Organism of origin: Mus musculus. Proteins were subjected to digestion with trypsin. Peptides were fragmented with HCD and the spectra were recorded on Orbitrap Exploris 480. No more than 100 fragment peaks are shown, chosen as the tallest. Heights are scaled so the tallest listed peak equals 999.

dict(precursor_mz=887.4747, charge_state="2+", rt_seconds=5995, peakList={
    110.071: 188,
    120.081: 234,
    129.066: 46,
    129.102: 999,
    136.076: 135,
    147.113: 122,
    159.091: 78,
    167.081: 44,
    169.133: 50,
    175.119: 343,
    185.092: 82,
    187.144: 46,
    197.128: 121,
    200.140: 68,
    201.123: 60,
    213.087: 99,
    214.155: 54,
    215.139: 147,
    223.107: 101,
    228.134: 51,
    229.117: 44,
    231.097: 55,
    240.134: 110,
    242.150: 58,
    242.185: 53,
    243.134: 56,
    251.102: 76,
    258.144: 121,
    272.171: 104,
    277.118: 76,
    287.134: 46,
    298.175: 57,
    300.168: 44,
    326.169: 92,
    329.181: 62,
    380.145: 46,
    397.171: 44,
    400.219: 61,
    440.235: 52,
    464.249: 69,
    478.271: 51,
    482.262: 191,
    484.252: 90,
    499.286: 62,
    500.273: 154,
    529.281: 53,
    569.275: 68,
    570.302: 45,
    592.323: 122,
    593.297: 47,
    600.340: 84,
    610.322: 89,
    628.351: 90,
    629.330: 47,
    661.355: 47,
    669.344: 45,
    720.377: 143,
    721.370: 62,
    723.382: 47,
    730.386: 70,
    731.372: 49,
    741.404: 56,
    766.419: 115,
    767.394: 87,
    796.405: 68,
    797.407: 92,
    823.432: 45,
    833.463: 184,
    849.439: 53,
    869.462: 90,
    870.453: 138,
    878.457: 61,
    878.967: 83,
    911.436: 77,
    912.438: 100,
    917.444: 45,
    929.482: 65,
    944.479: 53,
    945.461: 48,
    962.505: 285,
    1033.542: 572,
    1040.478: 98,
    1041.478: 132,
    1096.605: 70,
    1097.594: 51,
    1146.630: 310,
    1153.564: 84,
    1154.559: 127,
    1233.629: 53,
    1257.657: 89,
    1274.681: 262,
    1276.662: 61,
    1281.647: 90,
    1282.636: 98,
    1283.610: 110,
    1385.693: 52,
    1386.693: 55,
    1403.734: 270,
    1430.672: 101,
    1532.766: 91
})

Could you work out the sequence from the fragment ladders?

The precursor ion (m/z 887.4747, charge 2+) has a neutral mass of 1772.935 Da.

Reading the y ions from the C-terminus, with water plus a proton (19.018) as the start:
y1 175.119: +156.101 = R
y(n) 478.271: +303.152 = perhaps F + R, or M(+15.99) + R (order unknown)
y(n) 592.323: +114.052 = N
y(n) 720.377: +128.054 = Q
y(n) 833.463: +113.086 = L/I
y(n) 962.505: +129.042 = E
y(n) 1033.542: +71.037 = A
y(n) 1146.630: +113.088 = L/I
y(n) 1274.681: +128.051 = Q
y(n) 1403.734: +129.053 = E
Spacing between the final y ion and MH+: 370.21 = unidentified residues

For the b series, read from the N-terminus and start from a proton (1.007):
b2 243.134: +242.127 = perhaps E + L/I, or K + N (order unknown)
b4 500.273: +257.139 = perhaps E + K, or R + T (order unknown)
b6 741.404: +241.131 = perhaps L/I + Q (order unknown)

From b 243.134, y 1403.734 and the neutral mass: 128.08 = K

Partial sequence: [242.127 Da]KEQLAELQN[303.152 Da]R. Mass does not tell L from I, so L stands for either.

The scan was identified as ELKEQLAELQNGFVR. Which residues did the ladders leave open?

EL weighs 242.127, for the gap of 242.127.
GFV weighs 303.158, for the gap of 303.152.
Its calculated mass is 1772.942 Da, and the precursor gives 1772.935.

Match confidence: secure
Explained peaks:
mz,ion
175.119,y1
478.271,y4
592.323,y5
720.377,y6
833.463,y7
962.505,y8
1033.542,y9
1146.630,y10
1274.681,y11
1403.734,y12
766.419,y13++
243.134,b2
500.273,b4
741.404,b6
944.479,y8-H2O
945.461,y8-NH3
1257.657,y11-NH3
629.330,y11-NH3++
1385.693,y12-H2O
1386.693,y12-NH3
482.262,b4-H2O
610.322,b5-H2O
215.139,a2
878.457,precursor-H2O++
878.967,precursor-NH3++
499.286,LKEQ internal
120.081,imm(F)